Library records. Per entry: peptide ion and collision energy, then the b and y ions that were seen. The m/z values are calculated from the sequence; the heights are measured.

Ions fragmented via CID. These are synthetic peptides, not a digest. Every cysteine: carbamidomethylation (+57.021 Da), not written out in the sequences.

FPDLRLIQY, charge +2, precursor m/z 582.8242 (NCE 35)
(182.081,11) y1
(245.128,13) b2
(310.140,14) y2
(315.174,1) b5++
(346.708,2) y5++
(360.155,14) b3
(423.224,2) y3
(428.258,5) b7++
(460.764,12) y7++
(473.239,3) b4
(492.287,100) b8++
(509.290,78) y8++
(536.308,8) y4
(629.341,5) b5
(692.409,7) y5
(742.425,6) b6
(805.493,21) y6
(855.509,34) b7
(920.520,36) y7
(983.567,18) b8
(1017.573,4) y8

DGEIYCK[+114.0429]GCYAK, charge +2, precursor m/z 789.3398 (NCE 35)
(302.098,32) b3
(381.213,13) y3
(415.182,17) b4
(420.705,2) y6++
(500.721,11) y7++
(541.244,15) y4
(578.246,10) b5
(582.252,32) y8++
(598.265,65) y5
(599.237,19) b9++
(638.794,70) y9++
(680.768,2) b10++
(703.316,12) y10++
(731.826,29) y11++
(738.276,9) b6
(840.403,38) y6
(980.414,21) b7
(1000.434,83) y7
(1037.436,5) b8
(1163.497,100) y8
(1197.466,6) b9
(1276.581,9) y9
(1360.530,7) b10
(1431.567,13) b11

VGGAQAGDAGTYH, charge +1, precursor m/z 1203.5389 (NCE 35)
(413.214,5) b5
(420.188,2) y3
(477.209,17) y4
(484.251,10) b6
(541.273,4) b7
(548.246,100) y5
(656.300,16) b8
(663.273,16) y6
(720.295,50) y7
(727.337,11) b9
(784.358,7) b10
(791.332,35) y8
(885.406,16) b11
(919.390,9) y9
(990.428,11) y10
(1047.449,71) y11
(1048.469,56) b12
(1104.470,17) y12

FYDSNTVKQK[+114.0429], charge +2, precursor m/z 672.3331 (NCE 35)
(261.156,19) y1
(311.139,12) b2
(389.214,13) y2
(426.166,20) b3
(459.754,2) y7++
(513.198,11) b4
(517.309,100) y3
(598.799,14) y9++
(616.378,41) y4
(627.241,6) b5
(717.425,24) y5
(728.289,9) b6
(827.357,18) b7
(831.468,18) y6
(918.500,27) y7
(955.452,8) b8
(1033.527,35) y8
(1083.510,20) b9
(1196.591,1) y9

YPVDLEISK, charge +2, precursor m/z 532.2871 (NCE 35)
(234.145,4) y2
(261.123,12) b2
(347.229,6) y3
(360.192,4) b3
(402.229,3) y7++
(450.755,100) y8++
(475.219,8) b4
(476.271,6) y4
(588.303,2) b5
(589.356,9) y5
(704.383,27) y6
(717.345,3) b6
(803.451,48) y7
(830.429,3) b7
(900.504,15) y8

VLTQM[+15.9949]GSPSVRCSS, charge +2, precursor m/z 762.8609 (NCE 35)
(314.207,2) b3
(353.113,4) y3
(396.687,4) y7++
(442.266,2) b4
(468.714,3) y9++
(509.214,62) y4
(542.232,3) y10++
(586.808,6) b11++
(589.301,14) b5
(608.282,22) y5
(656.785,96) y12++
(666.824,37) b12++
(695.314,12) y6
(710.340,19) b13++
(713.327,17) y13++
(733.355,20) b7
(792.367,100) y7
(830.408,2) b8
(879.399,3) y8
(917.440,9) b9
(936.420,40) y9
(1016.508,18) b10
(1083.456,28) y10
(1172.609,7) b11

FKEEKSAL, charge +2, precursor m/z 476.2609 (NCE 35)
(203.139,3) y2
(276.171,33) b2
(290.171,2) y3
(331.679,1) b5++
(375.195,2) b6++
(402.727,36) y7++
(405.213,12) b3
(410.714,32) b7++
(418.266,9) y4
(534.256,6) b4
(547.309,19) y5
(662.351,12) b5
(676.351,100) y6
(749.383,3) b6
(804.446,4) y7
(820.420,9) b7

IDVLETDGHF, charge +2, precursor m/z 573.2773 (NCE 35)
(229.118,22) b2
(303.145,3) y2
(328.187,50) b3
(360.167,11) y3
(409.688,7) y7++
(441.271,29) b4
(459.222,25) y8++
(475.194,18) y4
(490.738,16) b9++
(516.735,17) y9++
(671.361,11) b6
(705.284,100) y6
(786.388,57) b7
(818.368,76) y7
(843.409,2) b8
(917.436,53) y8
(980.468,7) b9
(1032.463,12) y9

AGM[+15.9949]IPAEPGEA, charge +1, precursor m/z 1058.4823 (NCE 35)
(373.172,11) y4
(389.185,3) b4
(502.214,2) y5
(557.275,2) b6
(573.251,14) y6
(670.304,57) y7
(686.318,100) b7
(783.388,7) y8
(840.392,3) b9
(969.435,32) b10

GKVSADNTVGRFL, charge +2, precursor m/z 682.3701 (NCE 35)
(279.170,4) y2
(285.192,16) b3
(372.224,8) b4
(435.271,10) y3
(436.727,3) b9++
(443.261,13) b5
(461.243,1) y8++
(492.293,55) y4
(496.762,1) y9++
(540.278,5) y10++
(543.289,36) b11++
(558.288,32) b6
(589.812,5) y11++
(591.361,23) y5
(616.823,59) b12++
(653.859,11) y12++
(672.331,5) b7
(692.409,18) y6
(773.379,8) b8
(806.452,75) y7
(872.447,23) b9
(921.479,47) y8
(929.469,7) b10
(992.516,34) y9
(1079.548,100) y10
(1085.570,4) b11
(1178.616,54) y11